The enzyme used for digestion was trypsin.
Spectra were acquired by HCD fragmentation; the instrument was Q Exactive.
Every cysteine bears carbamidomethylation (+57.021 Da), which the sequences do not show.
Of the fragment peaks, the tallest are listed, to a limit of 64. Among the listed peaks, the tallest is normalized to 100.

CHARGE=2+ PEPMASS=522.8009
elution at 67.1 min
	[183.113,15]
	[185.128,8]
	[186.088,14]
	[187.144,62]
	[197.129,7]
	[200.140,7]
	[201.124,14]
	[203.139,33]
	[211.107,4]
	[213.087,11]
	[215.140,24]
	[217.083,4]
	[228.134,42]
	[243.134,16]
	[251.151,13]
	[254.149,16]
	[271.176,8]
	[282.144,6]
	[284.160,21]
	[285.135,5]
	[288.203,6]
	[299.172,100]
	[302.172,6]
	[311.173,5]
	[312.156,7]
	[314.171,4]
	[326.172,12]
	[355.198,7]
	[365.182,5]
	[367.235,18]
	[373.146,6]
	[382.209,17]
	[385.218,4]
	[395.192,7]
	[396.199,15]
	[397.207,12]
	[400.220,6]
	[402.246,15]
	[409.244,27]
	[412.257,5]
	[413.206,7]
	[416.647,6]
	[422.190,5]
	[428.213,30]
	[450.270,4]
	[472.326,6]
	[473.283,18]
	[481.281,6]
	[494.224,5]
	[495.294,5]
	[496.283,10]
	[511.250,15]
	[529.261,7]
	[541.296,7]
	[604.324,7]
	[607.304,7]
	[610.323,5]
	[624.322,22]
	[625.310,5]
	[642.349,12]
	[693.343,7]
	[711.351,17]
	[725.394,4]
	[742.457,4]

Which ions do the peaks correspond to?
203.14 → y2 +IA
228.13 → b2 +IN
299.17 → b3 +A
412.26 → b4 +L
541.30 → b5 +E
642.35 → b6 +T
185.13 → y2-H2O
211.11 → b2-NH3
282.14 → b3-NH3
625.31 → b6-NH3
200.14 → a2
271.18 → a3
284.16 → int. TVT-H2O
302.17 → int. TVT
314.17 → int. ALE
428.21 → int. NALE

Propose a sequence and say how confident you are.
INALETVTIA [0.99]

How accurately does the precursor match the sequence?
Computed m/z 522.8004, giving +0.9 ppm error.

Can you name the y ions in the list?
y2.

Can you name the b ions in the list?
b2, b3, b4, b5 and b6.